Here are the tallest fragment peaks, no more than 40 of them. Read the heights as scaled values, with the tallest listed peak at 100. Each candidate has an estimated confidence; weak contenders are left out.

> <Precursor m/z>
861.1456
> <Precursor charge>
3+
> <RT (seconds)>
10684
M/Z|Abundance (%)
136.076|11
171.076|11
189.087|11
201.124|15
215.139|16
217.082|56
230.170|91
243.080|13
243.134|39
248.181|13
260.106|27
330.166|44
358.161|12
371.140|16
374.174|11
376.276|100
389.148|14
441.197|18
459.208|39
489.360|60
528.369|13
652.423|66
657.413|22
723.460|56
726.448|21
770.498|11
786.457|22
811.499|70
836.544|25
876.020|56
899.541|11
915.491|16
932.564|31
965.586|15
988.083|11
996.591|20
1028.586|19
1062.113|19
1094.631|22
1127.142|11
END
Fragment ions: y1 +K(tmt) (376.276), y2 +L (489.360), y3 +Y (652.423), y4 +A (723.460), y5 +L (836.544), y6 +E (965.586), y7 +E (1094.631), y8^2 +K(tmt) (726.448), y10^2 +GL (811.499), y11^2 +E (876.020), y12^2 +I (932.564), y13^2 +Q (996.591), y14^2 +M (1062.113), b2 +TD (217.082), b3 +L (330.166), b4 +E (459.208), y13-17^2 (988.083), b4-18 (441.197), a2 (189.087), int LE-28 (215.139), int LE (243.134), int MQ (260.106), int DLE (358.161), int EMQ-18 (371.140), int LEM (374.174), int EMQ (389.148), int GLK(tmt) (528.369), int EGLK(tmt) (657.413), immonium Y (136.076), whole tag (230.170)
Matches:
#1 TDLEMQIEGLK(tmt)EELAYLK(tmt) [99%]
Molecular formula: C110[13C]8H195N23[15N]2O36S; Calculated monoisotopic mass: 2580.4126 Da; Backbone bonds with an ion: 15 of 17; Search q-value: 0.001; Order not fixed by the main ion series: T1-D2, G9-L10

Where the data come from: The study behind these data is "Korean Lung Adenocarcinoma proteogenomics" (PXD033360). This sample is of Homo sapiens origin. The sample: material: lung tissue; clinical group: never-smoker lung adenocarcinoma without EGFR or ALK alteration; extract: tryptic peptides, high-pH reversed-phase fraction, global proteome; fraction: 12. The sample was digested using trypsin. Instrument = Q Exactive; fragmentation = HCD.